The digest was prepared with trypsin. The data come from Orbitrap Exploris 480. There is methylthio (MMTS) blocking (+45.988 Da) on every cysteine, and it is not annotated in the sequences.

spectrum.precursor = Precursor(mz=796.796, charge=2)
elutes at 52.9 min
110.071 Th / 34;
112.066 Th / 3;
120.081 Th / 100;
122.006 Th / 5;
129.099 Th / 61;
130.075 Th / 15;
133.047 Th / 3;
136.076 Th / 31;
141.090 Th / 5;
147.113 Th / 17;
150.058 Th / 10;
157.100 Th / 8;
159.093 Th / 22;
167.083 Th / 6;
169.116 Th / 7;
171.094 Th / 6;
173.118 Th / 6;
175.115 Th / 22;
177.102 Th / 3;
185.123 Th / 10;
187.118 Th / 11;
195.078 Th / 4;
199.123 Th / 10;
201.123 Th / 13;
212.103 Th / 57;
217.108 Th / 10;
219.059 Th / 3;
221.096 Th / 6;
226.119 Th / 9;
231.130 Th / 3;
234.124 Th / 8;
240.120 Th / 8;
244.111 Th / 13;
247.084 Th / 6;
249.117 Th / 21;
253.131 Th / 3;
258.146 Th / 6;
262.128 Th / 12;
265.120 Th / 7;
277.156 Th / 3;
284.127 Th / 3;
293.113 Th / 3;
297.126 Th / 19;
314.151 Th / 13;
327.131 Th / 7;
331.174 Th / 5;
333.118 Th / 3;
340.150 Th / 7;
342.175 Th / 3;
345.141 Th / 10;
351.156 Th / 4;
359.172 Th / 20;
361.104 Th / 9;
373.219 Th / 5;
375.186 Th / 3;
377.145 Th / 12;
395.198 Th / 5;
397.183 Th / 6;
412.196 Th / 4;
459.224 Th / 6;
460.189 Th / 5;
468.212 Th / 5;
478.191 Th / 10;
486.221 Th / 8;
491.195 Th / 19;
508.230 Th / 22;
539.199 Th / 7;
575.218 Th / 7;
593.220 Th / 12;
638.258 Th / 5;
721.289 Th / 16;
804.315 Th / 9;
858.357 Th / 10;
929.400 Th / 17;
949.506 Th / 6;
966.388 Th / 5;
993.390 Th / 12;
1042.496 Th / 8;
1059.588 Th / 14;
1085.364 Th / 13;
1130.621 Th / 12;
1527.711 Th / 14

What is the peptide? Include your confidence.
M[Oxidation]TQTDQTNCPNFM
Confidence in the match: firm

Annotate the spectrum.
150.058 -> y1 | 297.126 -> y2 | 508.230 -> y4 | 377.145 -> b3 | 478.191 -> b4 | 593.220 -> b5 | 721.289 -> b6 | 1085.364 -> b9 | 491.195 -> y4-17 | 460.189 -> b4-18 | 575.218 -> b5-18 | 804.315 -> b7-18 | 221.096 -> a2 | 327.131 -> internal QTD-18 | 345.141 -> internal QTD | 359.172 -> internal PNF | 120.081 -> imm(F)

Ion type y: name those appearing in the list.
y1, y2 and y4.